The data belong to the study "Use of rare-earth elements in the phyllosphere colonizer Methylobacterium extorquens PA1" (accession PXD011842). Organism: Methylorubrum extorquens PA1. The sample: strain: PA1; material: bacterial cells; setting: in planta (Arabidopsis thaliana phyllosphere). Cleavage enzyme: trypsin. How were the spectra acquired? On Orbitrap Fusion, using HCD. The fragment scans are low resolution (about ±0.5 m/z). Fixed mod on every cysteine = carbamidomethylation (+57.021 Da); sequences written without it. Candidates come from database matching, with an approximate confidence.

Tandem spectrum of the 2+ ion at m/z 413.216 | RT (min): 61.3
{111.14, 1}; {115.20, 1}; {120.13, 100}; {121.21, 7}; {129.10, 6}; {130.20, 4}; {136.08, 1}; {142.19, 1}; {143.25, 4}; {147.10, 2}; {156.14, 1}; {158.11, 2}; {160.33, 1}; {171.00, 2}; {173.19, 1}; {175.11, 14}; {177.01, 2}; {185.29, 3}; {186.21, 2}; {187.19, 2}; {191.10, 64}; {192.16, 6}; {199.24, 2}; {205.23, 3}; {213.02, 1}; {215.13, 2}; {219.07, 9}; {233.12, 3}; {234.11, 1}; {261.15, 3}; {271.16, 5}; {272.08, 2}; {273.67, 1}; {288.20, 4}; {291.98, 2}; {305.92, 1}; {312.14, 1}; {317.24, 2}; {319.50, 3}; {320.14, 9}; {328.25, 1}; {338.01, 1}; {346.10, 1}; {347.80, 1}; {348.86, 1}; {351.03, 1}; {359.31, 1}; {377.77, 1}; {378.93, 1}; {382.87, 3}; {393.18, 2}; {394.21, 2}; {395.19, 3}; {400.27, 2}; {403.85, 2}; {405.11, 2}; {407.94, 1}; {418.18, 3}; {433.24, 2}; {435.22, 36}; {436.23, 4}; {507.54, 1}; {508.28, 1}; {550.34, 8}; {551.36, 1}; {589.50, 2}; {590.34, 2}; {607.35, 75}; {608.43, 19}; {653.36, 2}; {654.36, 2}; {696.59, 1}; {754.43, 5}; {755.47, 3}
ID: AFGDFLR
How sure: 99%
Calculated monoisotopic mass: 824.4181 Da
Peak assignments: 120.13: F immonium, 607.35: y5, 191.10: a2, 435.22: y3, 608.43: y5 isotope, 175.11: y1, 219.07: b2, 550.34: y4, 271.16: y2-NH3, 754.43: y6, 436.23: y3 isotope, 288.20: y2, 418.18: y3-NH3, 755.47: y6 isotope, 551.36: y4 isotope